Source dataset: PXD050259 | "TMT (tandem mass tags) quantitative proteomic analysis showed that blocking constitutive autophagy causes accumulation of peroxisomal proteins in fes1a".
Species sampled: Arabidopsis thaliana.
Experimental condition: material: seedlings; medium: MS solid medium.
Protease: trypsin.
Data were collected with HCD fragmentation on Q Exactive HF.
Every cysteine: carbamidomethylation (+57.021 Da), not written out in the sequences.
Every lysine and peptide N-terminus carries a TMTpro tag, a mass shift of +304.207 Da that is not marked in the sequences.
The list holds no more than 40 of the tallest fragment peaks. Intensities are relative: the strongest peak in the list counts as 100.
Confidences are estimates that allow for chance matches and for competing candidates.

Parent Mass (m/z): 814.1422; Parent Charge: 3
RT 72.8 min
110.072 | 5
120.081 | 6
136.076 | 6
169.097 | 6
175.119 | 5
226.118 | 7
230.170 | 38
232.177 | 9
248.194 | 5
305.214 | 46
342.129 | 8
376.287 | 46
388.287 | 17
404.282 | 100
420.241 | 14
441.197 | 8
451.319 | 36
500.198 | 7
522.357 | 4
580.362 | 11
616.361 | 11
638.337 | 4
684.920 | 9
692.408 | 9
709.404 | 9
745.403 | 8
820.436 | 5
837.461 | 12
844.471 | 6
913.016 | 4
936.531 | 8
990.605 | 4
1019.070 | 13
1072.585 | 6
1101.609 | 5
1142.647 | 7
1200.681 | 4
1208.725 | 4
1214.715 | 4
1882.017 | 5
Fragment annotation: 451.319 y1; 580.362 y2; 709.404 y3; 837.461 y4; 936.531 y5; 684.920 y6^2; 1019.070 y12^2; 404.282 b1; 616.361 b3; 745.403 b4; 844.471 b5; 1072.585 b7; 820.436 y4-17; 376.287 a1; 342.129 int. PDE; 441.197 int. PDEV; 305.214 cleaved tag
First choice: VPDEVIDKVQEEK - 99%
PTMs: only the fixed ones
Formula: C90[13C]21H185N19[15N]6O34
Error: +0.2 ppm
Intensity explained: 66%
Backbone bonds with an ion: 10 of 12
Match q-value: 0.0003
Neutral mass: 2439.405 Da
Order taken from the database: P2-D3, I6-D7